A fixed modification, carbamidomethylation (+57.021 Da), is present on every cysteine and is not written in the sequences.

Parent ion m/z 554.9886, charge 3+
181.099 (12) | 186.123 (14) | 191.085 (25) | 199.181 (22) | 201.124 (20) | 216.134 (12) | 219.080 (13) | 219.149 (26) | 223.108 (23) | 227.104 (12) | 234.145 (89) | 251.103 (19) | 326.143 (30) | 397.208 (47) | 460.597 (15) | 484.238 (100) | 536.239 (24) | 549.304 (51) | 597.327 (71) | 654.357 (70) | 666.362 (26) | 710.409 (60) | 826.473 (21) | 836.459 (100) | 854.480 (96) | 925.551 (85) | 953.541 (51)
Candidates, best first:
- GLTRPELSVLISYSK, 0.99
Formula: C75H127N19O23 | Monoisotopic mass: 1661.9352 Da | Precursor neutral mass: 1661.944 Da
What each peak is: 234.15 = y2+, 397.21 = y3+, 484.24 = y4+, 597.33 = y5+, 710.41 = y6+, 654.36 = b6+, 854.48 = b8+, 953.54 = b9+, 216.13 = y2-H2O+, 836.46 = b8-H2O+, 925.55 = a9+, 201.12 = internal-LS, 223.11 = internal-SY-CO, 227.10 = internal-PE, 251.10 = internal-SY

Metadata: The protein sample was treated with trypsin for digestion. MS2 spectra: HCD, acquired on Q Exactive.